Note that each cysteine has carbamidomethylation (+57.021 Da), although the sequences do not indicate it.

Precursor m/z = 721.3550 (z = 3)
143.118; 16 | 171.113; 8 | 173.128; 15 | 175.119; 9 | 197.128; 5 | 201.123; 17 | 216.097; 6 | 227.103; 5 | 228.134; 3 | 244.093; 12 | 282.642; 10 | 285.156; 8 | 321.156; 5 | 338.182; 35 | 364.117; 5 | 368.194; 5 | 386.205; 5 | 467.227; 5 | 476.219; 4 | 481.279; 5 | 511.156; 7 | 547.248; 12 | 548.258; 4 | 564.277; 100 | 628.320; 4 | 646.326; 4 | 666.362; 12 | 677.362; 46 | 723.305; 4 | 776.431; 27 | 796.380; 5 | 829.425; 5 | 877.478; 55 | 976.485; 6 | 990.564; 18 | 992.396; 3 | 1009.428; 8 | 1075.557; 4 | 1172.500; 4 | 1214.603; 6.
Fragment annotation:
ion	m/z
y4	564.277
y7	877.478
y5	677.362
y2	338.182
y6	776.431
y8	990.564
int(TV)	201.123
a2	143.118
int(TV-28)	173.128
y4-17	547.248
y4^2	282.642
y1	175.119
b9	1009.428
b2	171.113
b3	285.156
int(M[Oxidation]SM[Oxidation]E)	511.156
int(NT)	216.097
y2-17	321.156
b4	386.205
int(SM[Oxidation]E)	364.117
y3	467.227
int(PE)	227.103
b5-18	481.279
b4-18	368.194
b6	646.326
b10	1172.500
b6-18	628.320
int(NTLM[Oxidation])	476.219
b9-17	992.396
int(IN)	228.134
Possible peptides:
#1 GINTLM[Oxidation]SM[Oxidation]EYLTVIPEYR: 99%
PTMs: oxidation on M6 and oxidation on M8 | Chemical formula: C95H152N22O31S2 | Calculated monoisotopic mass: 2161.0435 Da | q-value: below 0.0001 | Protein match: Uncharacterized protein (B9G79_06935, A0A1Z3ND89) | Protein's organism: Bdellovibrio bacteriovorus

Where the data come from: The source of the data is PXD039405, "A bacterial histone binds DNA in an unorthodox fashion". Experimental condition: organism: Bdellovibrio bacteriovorus; material: cells; extract: whole cell extract; method: Q Exactive, HCD, 120 min gradient. Peptides were generated by digestion with trypsin. Fragmented by HCD.